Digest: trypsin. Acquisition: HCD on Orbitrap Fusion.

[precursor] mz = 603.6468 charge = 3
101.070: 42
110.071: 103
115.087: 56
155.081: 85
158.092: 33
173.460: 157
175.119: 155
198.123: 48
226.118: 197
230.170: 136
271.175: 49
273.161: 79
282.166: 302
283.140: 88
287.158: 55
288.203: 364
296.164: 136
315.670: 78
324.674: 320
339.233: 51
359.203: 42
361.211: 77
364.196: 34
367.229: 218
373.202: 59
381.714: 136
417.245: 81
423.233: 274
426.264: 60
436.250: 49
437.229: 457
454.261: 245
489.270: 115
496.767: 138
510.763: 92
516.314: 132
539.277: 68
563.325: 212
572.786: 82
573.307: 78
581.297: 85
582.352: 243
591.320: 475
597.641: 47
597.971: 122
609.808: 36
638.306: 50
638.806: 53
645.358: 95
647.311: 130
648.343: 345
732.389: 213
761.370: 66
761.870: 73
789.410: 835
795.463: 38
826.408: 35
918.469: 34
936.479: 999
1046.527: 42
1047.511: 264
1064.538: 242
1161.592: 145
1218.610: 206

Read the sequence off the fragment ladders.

From precursor m/z 603.6468 and charge 3+, the neutral mass comes to 1807.919 Da.

Reading from the C-terminal end, the y series starts at water plus a proton (19.018):
y1 175.119: +156.101 = R
y2 288.203: +113.084 = L/I
y3 417.245: +129.042 = E
y4 516.314: +99.069 = V
y5 645.358: +129.044 = E
y6 732.389: +87.031 = S
y7 789.410: +57.021 = G
y8 936.479: +147.069 = F
y9 1064.538: +128.059 = Q
y10 1161.592: +97.054 = P
y11 1218.610: +57.018 = G
Intact peptide (MH+) less the final y ion: 590.32 = an unresolved gap

b series, N-terminal end first, starting from the mass of a proton (1.007):
b1 367.229: +366.222 = H with the terminal +229.16
b2 454.261: +87.032 = S
b3 591.320: +137.059 = H
b4 648.343: +57.023 = G

Peptide: [+229.1629]-HSHGPQFGSEVELR | calculated mass: 1807.917 Da. Caveat: nothing in these steps tells L from I.

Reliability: 0.99
Interpreted peaks:
- y1, 175.119
- y2, 288.203
- y3, 417.245
- y4, 516.314
- y5, 645.358
- y6, 732.389
- y7, 789.410
- y8, 936.479
- y9, 1064.538
- y10, 1161.592
- y10++, 581.297
- y11, 1218.610
- y11++, 609.808
- b1, 367.229
- b2, 454.261
- b3, 591.320
- b3++, 296.164
- b4, 648.343
- b4++, 324.674
- b5++, 373.202
- b6++, 437.229
- b7++, 510.763
- b8++, 539.277
- b10++, 647.311
- b12++, 761.370
- y1-NH3, 158.092
- y2-NH3, 271.175
- y8-H2O, 918.469
- y9-H2O, 1046.527
- y9-NH3, 1047.511
- y10-NH3++, 572.786
- b2-H2O, 436.250
- b3-H2O, 573.307
- b3-H2O++, 287.158
- b4-H2O++, 315.670
- b5-H2O++, 364.196
- b10-H2O++, 638.306
- a1, 339.233
- a2, 426.264
- a3, 563.325
- prec-H2O+++, 597.641
- prec-NH3+++, 597.971
- GP internal, 155.081
- PQ-CO internal, 198.123
- PQ internal, 226.118
- GPQ internal, 283.140
- imm(Q), 101.070
- imm(H), 110.071
- cleaved tag, 230.170
- b10-H2O++ isotope, 638.806
- b12++ isotope, 761.870